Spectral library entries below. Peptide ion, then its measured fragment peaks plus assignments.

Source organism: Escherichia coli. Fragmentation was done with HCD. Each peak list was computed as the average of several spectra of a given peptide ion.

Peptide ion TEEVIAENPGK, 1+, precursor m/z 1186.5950
84.138; 115
97.368; 575
99.482; 102
116.675; 110
117.755; 124
169.816; 129
174.501; 112
185.127; 112 int. IA
185.482; 123
231.097; 138 b2
245.210; 120
248.464; 108
256.436; 130
290.104; 122
301.187; 999 y3
319.076; 110
354.431; 119
360.138; 493 b3
371.398; 125
398.202; 235
415.229; 912 y4
418.276; 117
428.213; 171 int. IAEN
459.211; 961 b4
544.271; 599 y5
575.285; 125
615.309; 662 y6
1092.611; 804
1093.590; 229
1152.144; 133
1159.824; 125
1161.518; 847
Conf.: very high